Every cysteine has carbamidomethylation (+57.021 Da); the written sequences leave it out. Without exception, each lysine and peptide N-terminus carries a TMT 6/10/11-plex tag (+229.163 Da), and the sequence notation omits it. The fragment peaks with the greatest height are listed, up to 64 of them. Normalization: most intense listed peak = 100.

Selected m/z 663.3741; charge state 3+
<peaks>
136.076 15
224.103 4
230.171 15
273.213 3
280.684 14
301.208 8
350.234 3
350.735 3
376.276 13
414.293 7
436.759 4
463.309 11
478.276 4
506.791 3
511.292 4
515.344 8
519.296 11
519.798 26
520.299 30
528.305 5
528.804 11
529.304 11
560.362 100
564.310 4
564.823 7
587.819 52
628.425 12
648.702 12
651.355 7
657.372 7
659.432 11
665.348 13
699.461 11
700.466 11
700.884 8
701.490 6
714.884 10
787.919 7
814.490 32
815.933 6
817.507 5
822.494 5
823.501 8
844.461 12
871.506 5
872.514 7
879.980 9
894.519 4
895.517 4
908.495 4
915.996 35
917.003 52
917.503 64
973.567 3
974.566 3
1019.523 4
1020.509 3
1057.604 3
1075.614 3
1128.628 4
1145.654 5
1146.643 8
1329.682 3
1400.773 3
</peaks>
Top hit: no confident match
Neutral mass: 1987.100 Da

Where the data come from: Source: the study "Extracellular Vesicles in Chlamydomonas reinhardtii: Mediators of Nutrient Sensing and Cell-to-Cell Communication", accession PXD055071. The sample comes from Chlamydomonas reinhardtii. Sample conditions: material: extracellular vesicles from culture medium. The digestion used trypsin. Fragmentation by HCD; spectra measured on Orbitrap Fusion.